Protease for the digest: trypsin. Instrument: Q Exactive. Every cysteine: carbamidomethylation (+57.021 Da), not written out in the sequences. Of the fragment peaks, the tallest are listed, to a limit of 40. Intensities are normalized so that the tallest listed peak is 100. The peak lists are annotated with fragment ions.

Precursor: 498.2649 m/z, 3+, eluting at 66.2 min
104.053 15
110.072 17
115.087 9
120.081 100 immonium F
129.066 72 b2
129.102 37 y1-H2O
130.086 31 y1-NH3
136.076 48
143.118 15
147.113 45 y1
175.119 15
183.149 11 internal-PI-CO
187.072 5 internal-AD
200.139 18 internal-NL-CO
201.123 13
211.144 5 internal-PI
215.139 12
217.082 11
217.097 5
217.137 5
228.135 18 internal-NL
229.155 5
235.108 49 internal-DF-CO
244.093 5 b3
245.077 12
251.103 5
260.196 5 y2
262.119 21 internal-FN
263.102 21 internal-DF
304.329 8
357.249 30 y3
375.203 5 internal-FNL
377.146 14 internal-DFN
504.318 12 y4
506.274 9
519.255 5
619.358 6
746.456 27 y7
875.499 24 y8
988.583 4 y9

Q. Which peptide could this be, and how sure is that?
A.
  GADFNLEGGKFPIK | near certain

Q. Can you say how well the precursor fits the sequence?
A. theoretical_mz=498.2647; error=+0.5 ppm.

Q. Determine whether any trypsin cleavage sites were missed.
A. 1 in total, after K10.